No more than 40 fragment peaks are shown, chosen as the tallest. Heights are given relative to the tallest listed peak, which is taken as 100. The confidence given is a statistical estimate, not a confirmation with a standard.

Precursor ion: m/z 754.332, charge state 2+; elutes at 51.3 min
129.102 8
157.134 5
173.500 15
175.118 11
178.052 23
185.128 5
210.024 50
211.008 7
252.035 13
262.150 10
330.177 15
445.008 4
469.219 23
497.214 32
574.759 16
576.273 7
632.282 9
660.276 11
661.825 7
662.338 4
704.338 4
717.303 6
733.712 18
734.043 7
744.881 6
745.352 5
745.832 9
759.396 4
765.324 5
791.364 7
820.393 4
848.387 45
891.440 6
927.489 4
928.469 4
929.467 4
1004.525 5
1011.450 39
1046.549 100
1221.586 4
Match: [Gln->pyro-Glu]-QTFHYGSQGQTDR (0.99)
PTMs: cyclisation to pyroglutamate on the N-terminus | Chemical formula: C64H90N20O23 | Calculated monoisotopic mass: 1506.6488 Da | Cleavages seen: 7 of 12 | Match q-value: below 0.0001 | Protein: Sialate O-acetylesterase (Siae, P70665) | Position in protein: 328-340 | Observed mass: 1506.649 Da | Residues whose order the peaks leave open: Q1-F3, G9-D12
Peak labels: y1 175.118; a4 469.219; b4 497.214; y10++ 574.759; y5 576.273; a5 632.282; b5 660.276; y6 704.338; b6 717.303; y7 791.364; y8 848.387; y9 1011.450

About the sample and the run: Biological source: Mus musculus. Cells lysed in 4% sodium deoxycholate, reduced with DTT, alkylated with iodoacetamide, trypsin digested overnight, SDC removed by TFA precipitation, desalted on Oasis HLB µElution plate; LC-MS/MS on Orbitrap Fusion Lumos. The peptides come from proteins digested with trypsin. Fragmentation: HCD; instrument: Orbitrap Fusion Lumos.